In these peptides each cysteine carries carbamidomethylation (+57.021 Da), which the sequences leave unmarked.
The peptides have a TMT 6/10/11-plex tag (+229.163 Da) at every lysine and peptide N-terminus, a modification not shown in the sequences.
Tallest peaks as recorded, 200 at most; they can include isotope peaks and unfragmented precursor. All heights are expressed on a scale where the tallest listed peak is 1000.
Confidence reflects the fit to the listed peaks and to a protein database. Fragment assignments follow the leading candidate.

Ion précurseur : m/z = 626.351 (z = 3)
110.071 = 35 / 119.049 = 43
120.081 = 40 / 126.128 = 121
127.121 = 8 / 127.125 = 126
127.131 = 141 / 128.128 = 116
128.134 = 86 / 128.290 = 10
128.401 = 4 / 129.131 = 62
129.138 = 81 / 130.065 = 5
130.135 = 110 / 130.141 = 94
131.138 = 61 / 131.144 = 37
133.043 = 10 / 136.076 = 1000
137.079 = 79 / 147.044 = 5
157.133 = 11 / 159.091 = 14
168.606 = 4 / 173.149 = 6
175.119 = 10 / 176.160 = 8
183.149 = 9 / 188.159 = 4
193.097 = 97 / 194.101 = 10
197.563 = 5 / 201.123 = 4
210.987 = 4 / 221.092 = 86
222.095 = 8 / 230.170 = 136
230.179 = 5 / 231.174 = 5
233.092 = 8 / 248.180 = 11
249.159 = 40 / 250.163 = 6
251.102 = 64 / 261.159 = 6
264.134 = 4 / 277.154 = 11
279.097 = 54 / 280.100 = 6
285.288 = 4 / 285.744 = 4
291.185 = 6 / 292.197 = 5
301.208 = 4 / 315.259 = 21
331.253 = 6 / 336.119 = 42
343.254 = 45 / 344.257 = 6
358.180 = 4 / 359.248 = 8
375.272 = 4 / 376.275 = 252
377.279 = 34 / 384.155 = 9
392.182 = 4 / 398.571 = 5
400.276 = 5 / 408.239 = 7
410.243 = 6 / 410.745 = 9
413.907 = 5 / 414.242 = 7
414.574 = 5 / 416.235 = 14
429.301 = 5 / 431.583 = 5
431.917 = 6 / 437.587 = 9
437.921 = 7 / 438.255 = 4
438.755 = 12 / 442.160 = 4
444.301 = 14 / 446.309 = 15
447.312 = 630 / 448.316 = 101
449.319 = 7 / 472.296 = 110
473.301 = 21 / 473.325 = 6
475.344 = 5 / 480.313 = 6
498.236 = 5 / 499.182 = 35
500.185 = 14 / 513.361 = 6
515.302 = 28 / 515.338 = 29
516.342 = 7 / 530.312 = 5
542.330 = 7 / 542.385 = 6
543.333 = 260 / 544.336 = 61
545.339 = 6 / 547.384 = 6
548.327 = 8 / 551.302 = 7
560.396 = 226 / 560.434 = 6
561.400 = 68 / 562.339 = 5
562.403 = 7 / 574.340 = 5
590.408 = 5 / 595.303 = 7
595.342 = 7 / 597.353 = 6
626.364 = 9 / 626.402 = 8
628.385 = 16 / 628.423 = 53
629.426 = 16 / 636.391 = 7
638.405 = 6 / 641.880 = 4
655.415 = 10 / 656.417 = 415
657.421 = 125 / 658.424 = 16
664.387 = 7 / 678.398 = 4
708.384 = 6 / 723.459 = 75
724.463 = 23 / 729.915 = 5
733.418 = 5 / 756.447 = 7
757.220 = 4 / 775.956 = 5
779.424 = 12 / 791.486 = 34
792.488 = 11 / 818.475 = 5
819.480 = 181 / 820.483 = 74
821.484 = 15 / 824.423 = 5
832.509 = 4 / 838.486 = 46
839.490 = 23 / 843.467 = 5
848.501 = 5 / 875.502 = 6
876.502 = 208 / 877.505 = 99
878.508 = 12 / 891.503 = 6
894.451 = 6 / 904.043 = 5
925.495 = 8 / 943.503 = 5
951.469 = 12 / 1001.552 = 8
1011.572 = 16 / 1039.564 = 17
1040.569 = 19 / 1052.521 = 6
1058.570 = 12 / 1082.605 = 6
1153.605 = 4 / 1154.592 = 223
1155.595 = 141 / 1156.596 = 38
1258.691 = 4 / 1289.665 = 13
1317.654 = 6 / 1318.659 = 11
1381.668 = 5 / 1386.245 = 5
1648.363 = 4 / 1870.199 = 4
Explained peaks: y1 at 376.275, y2 at 447.312, y3 at 560.396, y4 at 723.459, y5 at 838.486, y6 at 1001.552, y7 at 1058.570, b1 at 343.254, b2 at 472.296, b3 at 543.333, b4 at 656.417, b5 at 819.480, b6 at 876.502, b7 at 1039.564, b8 at 1154.592, b9 at 1317.654, y1-NH3 at 359.248, y2-H2O at 429.301, y3-H2O at 542.385, y5-H2O^2+ at 410.745, y7-H2O at 1040.569, b4-H2O at 638.405, a1 at 315.259, a2 at 444.301, a3 at 515.338, a4 at 628.423, a5 at 791.486, a6 at 848.501, a7 at 1011.572, a9 at 1289.665, int YG-CO at 193.097, int YG at 221.092, int LY-CO at 249.159, int YD-CO at 251.102, int LY at 277.154, int YD at 279.097, int GYD at 336.119, int YGY at 384.155, int DYL at 392.182, int YDY at 442.160, int YGYD at 499.182, Y immonium at 136.076, whole tag at 230.170, reporter at 126.128, reporter at 127.121, reporter at 127.125, reporter at 127.131, reporter at 128.128, reporter at 128.134, reporter at 129.131, reporter at 129.138, reporter at 130.135, reporter at 130.141, reporter at 131.138, reporter at 131.144, Y immonium M+1 at 137.079, int YG-CO M+1 at 194.101, int YG M+1 at 222.095, whole tag M+1 at 231.174, int LY-CO M+1 at 250.163, int YD M+1 at 280.100, b1 M+1 at 344.257, y1 M+1 at 377.279, y2 M+1 at 448.316, y2 M+2 at 449.319, b2 M+1 at 473.301, int YGYD M+1 at 500.185, a3 M+1 at 516.342, b3 M+1 at 544.336, b3 M+2 at 545.339, y3 M+1 at 561.400, y3 M+2 at 562.403, a4 M+1 at 629.426, b4 M+1 at 657.421, b4 M+2 at 658.424, y4 M+1 at 724.463, a5 M+1 at 792.488, b5 M+1 at 820.483, b5 M+2 at 821.484, y5 M+1 at 839.490, b6 M+1 at 877.505, b6 M+2 at 878.508, b8 M+1 at 1155.595, b8 M+2 at 1156.596
ID: LEALYGYDYLAK
Conf.: 0.99
Modified residues: only the fixed ones
Chemical formula: C84[13C]8H139N15[15N]2O24
Calculated monoisotopic mass: 1876.0388 Da
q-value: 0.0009
Species: Mus musculus
Observed mass: 1876.031 Da
Specificity: one end was not made by the enzyme
Order taken from the database: none

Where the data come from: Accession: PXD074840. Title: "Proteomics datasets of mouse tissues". The biological source of the sample is Mus musculus. Conditions of this sample: strain: C57BL/6N; sex: male and female mixed in TMT set. The digestion used trypsin. The measurements used Orbitrap Exploris 240 as the mass spectrometer and HCD for fragmentation.